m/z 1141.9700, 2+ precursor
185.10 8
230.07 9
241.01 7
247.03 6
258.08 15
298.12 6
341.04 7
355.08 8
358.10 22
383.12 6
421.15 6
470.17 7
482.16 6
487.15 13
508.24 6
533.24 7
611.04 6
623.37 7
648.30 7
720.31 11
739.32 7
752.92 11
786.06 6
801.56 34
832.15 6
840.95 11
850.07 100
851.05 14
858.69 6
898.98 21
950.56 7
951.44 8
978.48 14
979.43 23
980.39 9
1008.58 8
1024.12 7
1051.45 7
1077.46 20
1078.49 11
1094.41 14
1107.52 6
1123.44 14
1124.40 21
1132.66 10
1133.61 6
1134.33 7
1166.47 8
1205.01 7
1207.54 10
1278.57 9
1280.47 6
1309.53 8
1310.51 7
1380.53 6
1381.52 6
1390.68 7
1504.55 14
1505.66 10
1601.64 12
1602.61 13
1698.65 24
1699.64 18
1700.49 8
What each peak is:
850.07	y15-H3PO4 2+
801.56	y14-H3PO4 2+ or y13 2+
1698.65	y15-H3PO4
979.43	y8-H3PO4
358.10	b3
898.98	y15 2+
1077.46	y8
1699.64	y14
258.08	y2-H2O
1094.41	y9-H3PO4
978.48	b9
1504.55	y13-H3PO4
487.15	b4
1602.61	y13
1601.64	y14-H3PO4
752.92	y13-H3PO4 2+
1078.49	y8 iso1
1207.54	y10-H3PO4
1278.57	y11-H3PO4
980.39	y8-H3PO4 iso1
230.07	b2
1700.49	y14 iso1
533.24	y4
341.04	b3-NH3
470.17	b4-NH3
648.30	y5
Proposed peptide: NDQEPPPEALDFS[+79.9663]DDEKEK (prob. 99%)
Chemical formula: C93H140N23O42P
Monoisotopic mass: 2281.9264 Da
Precursor error: -0.4 ppm
Protein match: H/ACA ribonucleoprotein complex non-core subunit NAF1 (NAF1, Q96HR8)
Organism: Homo sapiens
Measured neutral mass: 2281.925 Da
Order taken from the database: N1-D2, P7-A9, L10-D11, F12-D14, E16-K19

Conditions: This sample is of Homo sapiens origin. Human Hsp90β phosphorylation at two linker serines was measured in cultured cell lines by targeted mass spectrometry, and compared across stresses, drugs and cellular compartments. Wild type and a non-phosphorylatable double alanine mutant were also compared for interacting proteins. For these measurements the instrument was Orbitrap Fusion. Fragments were measured at unit resolution, so match them within 0.5 m/z.